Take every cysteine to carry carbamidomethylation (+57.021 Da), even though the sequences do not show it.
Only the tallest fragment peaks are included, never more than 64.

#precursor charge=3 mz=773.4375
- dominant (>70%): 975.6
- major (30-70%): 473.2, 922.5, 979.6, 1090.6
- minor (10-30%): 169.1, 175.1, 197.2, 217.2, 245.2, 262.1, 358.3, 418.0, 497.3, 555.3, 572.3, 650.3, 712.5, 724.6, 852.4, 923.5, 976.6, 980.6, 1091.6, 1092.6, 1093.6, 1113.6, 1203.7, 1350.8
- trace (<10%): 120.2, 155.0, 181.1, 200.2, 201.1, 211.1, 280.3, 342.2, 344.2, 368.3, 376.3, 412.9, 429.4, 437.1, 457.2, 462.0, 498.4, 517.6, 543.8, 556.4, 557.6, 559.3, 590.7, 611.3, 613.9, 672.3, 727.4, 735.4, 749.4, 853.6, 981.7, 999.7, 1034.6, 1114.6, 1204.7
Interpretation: REIGVPTVFNLLGPLTNPAGPR
Probability: 99%
Calculated monoisotopic mass: 2317.2906 Da | Precursor error: +0.0 ppm | Matched intensity: 37% | Bond coverage: 12 of 21 | Neutral mass: 2317.291 Da
Annotation: 120.2 [F immonium], 175.1 [y1], 200.2 [b3++], 462.0 [y9++], 497.3 [y5], 498.4 [y5 13C], 555.3 [b5], 556.4 [b5 13C], 611.3 [y6], 613.9 [b11++], 712.5 [y7], 735.4 [b7-H2O], 852.4 [b8], 853.6 [b8 13C], 922.5 [y9], 923.5 [y9 13C], 979.6 [y10], 980.6 [y10 13C], 999.7 [b9], 1092.6 [y11], 1093.6 [y11 13C], 1113.6 [b10], 1114.6 [b10 13C]

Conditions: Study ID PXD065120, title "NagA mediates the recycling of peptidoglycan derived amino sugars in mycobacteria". The sample under study is from Mycolicibacterium smegmatis. Experimental condition: material: whole cells; medium: Middlebrook 7H9; time: mid-exponential phase (OD600 0.8); genotype: wild type. Proteins were subjected to digestion with trypsin. MS/MS acquired on Orbitrap Fusion. The fragment scans are low resolution (about ±0.5 m/z).